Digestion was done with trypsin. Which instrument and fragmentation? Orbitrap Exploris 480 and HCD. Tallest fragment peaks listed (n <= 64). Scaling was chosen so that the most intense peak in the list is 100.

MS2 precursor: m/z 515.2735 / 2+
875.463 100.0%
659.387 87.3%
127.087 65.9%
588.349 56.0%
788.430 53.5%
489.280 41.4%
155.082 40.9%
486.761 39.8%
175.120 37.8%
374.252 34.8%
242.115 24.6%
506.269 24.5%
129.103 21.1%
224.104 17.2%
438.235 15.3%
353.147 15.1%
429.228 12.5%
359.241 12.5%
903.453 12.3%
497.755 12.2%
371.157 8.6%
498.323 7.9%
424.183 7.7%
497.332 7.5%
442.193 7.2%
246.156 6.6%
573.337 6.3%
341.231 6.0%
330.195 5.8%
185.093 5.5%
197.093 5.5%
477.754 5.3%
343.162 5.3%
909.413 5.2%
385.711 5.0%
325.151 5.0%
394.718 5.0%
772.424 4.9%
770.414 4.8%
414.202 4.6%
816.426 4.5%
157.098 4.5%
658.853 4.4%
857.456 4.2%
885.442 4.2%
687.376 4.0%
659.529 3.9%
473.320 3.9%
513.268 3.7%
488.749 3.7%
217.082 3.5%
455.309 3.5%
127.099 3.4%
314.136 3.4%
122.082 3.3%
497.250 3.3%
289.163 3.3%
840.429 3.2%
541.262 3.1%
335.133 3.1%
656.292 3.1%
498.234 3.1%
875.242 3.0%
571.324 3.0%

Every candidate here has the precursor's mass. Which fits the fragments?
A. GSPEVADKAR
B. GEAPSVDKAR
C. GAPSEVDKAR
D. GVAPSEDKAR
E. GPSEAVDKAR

(E)

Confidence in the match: 99%
Peak labels:
127.087 a2
155.082 b2
157.098 internal-PS-CO
175.120 y1
185.093 internal-PS
217.082 internal-SE
224.104 b3-H2O
242.115 b3
246.156 y2
314.136 internal-PSE
330.195 y6²⁺
343.162 a4
353.147 b4-H2O
371.157 b4
374.252 y3
385.711 y7-H2O²⁺
394.718 y7²⁺
414.202 a5
424.183 b5-H2O
429.228 y8-H2O²⁺
438.235 y8²⁺
442.193 b5
477.754 y9-H2O²⁺
486.761 y9²⁺
489.280 y4
506.269 p-H2O²⁺
513.268 a6
541.262 b6
571.324 y5-NH3
588.349 y5
656.292 b7
659.387 y6
770.414 y7-H2O
788.430 y7
857.456 y8-H2O
875.463 y8